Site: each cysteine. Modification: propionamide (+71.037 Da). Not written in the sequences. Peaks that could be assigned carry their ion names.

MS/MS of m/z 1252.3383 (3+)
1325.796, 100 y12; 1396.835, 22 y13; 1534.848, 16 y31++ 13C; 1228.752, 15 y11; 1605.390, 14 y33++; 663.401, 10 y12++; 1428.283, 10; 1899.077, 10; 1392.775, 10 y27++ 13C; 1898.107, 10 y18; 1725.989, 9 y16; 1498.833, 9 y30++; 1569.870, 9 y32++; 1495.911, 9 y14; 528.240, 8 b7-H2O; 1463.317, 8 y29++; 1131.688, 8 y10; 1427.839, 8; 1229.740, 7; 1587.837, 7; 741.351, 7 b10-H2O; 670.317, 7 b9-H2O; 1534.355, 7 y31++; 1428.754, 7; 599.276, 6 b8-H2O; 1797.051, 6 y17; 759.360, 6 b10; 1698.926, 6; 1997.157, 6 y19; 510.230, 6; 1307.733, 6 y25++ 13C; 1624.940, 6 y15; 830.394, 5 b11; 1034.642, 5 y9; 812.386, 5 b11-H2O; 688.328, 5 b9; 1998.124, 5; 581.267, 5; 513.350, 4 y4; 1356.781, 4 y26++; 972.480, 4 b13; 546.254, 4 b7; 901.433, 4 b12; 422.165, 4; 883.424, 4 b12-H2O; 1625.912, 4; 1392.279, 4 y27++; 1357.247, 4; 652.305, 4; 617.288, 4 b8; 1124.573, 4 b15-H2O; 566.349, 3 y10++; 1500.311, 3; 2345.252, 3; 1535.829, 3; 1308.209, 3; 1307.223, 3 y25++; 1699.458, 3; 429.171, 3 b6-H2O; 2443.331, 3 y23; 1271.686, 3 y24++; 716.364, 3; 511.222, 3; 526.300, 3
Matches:
* GSSGASVAAAAAAAVAVVESMVTATEVAPPPPPVEVPIRK, probability 0.99
Modifications: none; Matched intensity: 78%; Backbone bonds with an ion: 23 of 39; From protein: Chromodomain-helicase-DNA-binding protein 4 (CHD4, Q14839); Residues: 220-259; Protein's organism: Homo sapiens; Residues whose order the peaks leave open: G1-V7, V18-M21, P32-V36, P37-K40

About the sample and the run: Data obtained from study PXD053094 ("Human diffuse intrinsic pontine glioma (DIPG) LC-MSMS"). Sample species: Homo sapiens. Whole-cell lysates of DIPG cells immunoprecipitated with anti-Flag affinity gel, eluates run on SDS-PAGE, Coomassie-stained bands excised, in-gel digested and analysed by LC-MS/MS on a Q Exactive HF; database search against human UniProt at 1% FDR. The sample: material: anti-Flag immunoprecipitate from whole-cell lysate; extract: Flag affinity pull-down, SDS-PAGE gel bands. Cleaved with trypsin. Fragmentation: HCD; instrument: Q Exactive HF.